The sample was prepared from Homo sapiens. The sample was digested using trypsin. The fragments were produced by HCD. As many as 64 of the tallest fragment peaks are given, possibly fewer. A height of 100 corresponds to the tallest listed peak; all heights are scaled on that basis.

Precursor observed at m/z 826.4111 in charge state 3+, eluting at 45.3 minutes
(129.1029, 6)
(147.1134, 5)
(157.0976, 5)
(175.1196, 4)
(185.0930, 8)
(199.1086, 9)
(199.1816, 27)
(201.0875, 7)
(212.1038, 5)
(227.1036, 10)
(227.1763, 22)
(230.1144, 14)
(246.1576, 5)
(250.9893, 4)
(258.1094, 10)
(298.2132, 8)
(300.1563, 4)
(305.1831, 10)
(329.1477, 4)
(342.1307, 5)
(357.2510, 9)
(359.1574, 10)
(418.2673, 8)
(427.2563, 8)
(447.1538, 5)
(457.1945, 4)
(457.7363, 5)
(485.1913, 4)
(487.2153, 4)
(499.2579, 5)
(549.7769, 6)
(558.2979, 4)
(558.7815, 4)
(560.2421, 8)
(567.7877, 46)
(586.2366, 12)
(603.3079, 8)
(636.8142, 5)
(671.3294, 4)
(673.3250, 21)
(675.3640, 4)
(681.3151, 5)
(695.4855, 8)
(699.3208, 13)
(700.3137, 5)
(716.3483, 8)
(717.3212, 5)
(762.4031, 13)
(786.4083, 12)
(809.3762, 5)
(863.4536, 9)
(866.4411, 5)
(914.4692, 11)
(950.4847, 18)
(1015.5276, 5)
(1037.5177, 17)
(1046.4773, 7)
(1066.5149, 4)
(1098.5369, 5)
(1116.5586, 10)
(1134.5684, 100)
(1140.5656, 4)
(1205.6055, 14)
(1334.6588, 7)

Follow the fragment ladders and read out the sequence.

The precursor ion (m/z 826.4111, charge 3+) has a neutral mass of 2476.211 Da.

The y ladder begins at 19.018 (water plus a proton) and is read from the C-terminus:
y1 147.1134: +128.0956 = K
y3 305.1831: +158.0697 = a gap consistent with A + S, or G + T
y4 418.2673: +113.0842 = L/I
y6 675.3640: +257.0967 = a gap consistent with A + W, or C(+57.02) + P, or E + Q
y7 762.4031: +87.0391 = S
y8 863.4536: +101.0505 = T
y9 950.4847: +87.0311 = S
y10 1037.5177: +87.0330 = S
y11 1134.5684: +97.0507 = P
y12 1205.6055: +71.0371 = A
y13 1334.6588: +129.0533 = E
Difference between MH+ and the last y ion: 1142.56 = residues left unassigned

For the b series, read from the N-terminus and start from a proton (1.007):
b2 227.1763: +226.1690 = a mass that would fit L/I + L/I
b3 298.2132: +71.0369 = A
b4 427.2563: +129.0431 = E
b5 558.2979: +131.0416 = M
b6 673.3250: +115.0271 = D
b7 786.4083: +113.0833 = L/I
b8 914.4692: +128.0609 = Q

From b 914.4692, y 1334.6588 and the neutral mass: 229.10 = a gap consistent with Q + T

From these steps alone: (226.1690 Da)AEMDLQ(229.10 Da)EAPSSTS(257.0967 Da)L(158.0697 Da)K. Any L could be I.

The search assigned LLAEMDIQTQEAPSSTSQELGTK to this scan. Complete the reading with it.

226.1690 Da is LL, whose residues add up to 226.168.
229.10 Da is TQ, whose residues add up to 229.106.
257.0967 Da is QE, whose residues add up to 257.101.
158.0697 Da is GT, whose residues add up to 158.069.
Calculated mass 2476.200 Da; observed 2476.211 Da.

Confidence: 0.99
Interpreted peaks: 129.1029 = y1-H2O, 147.1134 = y1, 157.0976 = int. PS-CO, 185.0930 = int. PS, 199.1816 = a2, 201.0875 = int. AE, 212.1038 = int. QT-H2O, 227.1763 = b2, 230.1144 = int. QT, 258.1094 = int. QE, 298.2132 = b3, 300.1563 = int. ELG, 305.1831 = y3, 329.1477 = int. QEA, 359.1574 = int. TQE, 418.2673 = y4, 427.2563 = b4, 447.1538 = int. AEMD, 487.2153 = int. QTQE, 558.2979 = b5, 558.7815 = y11-H2O²⁺, 567.7877 = y11²⁺, 603.3079 = y12²⁺, 673.3250 = b6, 675.3640 = y6, 762.4031 = y7, 786.4083 = b7, 863.4536 = y8, 914.4692 = b8, 950.4847 = y9, 1037.5177 = y10, 1116.5586 = y11-H2O, 1134.5684 = y11, 1205.6055 = y12, 1334.6588 = y13